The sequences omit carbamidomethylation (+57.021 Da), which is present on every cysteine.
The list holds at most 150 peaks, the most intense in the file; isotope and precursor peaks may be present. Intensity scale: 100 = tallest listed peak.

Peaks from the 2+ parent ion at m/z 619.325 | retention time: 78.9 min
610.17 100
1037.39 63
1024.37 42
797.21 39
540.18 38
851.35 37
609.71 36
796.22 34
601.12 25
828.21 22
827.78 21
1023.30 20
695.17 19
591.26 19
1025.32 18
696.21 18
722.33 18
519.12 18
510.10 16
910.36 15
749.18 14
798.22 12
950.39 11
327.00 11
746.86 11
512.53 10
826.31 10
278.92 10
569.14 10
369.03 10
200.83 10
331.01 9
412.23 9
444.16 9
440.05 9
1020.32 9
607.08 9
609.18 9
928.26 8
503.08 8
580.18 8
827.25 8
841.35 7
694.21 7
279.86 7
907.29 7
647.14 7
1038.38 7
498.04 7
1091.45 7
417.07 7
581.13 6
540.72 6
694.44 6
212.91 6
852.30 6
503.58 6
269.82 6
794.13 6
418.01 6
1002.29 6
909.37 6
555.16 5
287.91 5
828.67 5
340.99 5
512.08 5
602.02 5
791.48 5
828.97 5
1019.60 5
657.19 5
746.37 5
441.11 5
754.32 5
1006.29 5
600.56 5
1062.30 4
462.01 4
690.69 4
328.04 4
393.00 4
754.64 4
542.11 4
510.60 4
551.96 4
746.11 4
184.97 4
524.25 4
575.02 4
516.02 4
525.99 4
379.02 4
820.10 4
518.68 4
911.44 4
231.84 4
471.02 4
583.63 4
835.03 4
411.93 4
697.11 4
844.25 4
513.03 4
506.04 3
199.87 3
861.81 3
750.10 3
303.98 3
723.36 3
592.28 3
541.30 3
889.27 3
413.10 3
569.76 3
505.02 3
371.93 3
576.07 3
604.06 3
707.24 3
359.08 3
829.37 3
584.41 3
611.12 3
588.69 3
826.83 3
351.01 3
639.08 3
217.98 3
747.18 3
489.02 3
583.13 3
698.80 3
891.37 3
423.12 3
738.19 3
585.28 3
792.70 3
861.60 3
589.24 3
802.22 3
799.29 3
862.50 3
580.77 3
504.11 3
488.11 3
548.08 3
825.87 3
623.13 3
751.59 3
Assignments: 217.98: y2; 331.01: y3; 359.08: a4; 369.03: b4-H2O; 444.16: y4; 519.12: y9²⁺; 591.26: y5; 592.28: y5+i; 610.17: p-H2O²⁺; 647.14: b6; 722.33: y6; 723.36: y6+i; 851.35: y7; 852.30: y7+i; 889.27: b8-H2O; 907.29: b8; 950.39: y8; 1020.32: b9; 1037.39: y9; 1038.38: y9+i; 1091.45: b10
Proposed peptides:
- AESVEMFLLAK - firm
Modified residues: none
Monoisotopic mass: 1236.6424 Da
Backbone bonds with an ion: 9 of 10
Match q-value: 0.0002
Residues the ladder does not order: A1-E2

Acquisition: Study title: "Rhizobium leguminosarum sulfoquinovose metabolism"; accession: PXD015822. Species of origin: Rhizobium cf. leguminosarum. The study examines how Rhizobium leguminosarum metabolises sulfoquinovose by comparing whole-cell proteomes of cultures grown with and without sulfoquinovose. Five biological replicates per growth condition were analysed by label-free quantification. Conditions of this sample: material: whole cell lysate; treatment: sulfoquinovose. Proteolytic enzyme: trypsin. Spectra were recorded on LTQ Orbitrap Elite using CID fragmentation. The fragment scans are low resolution (about ±0.5 m/z).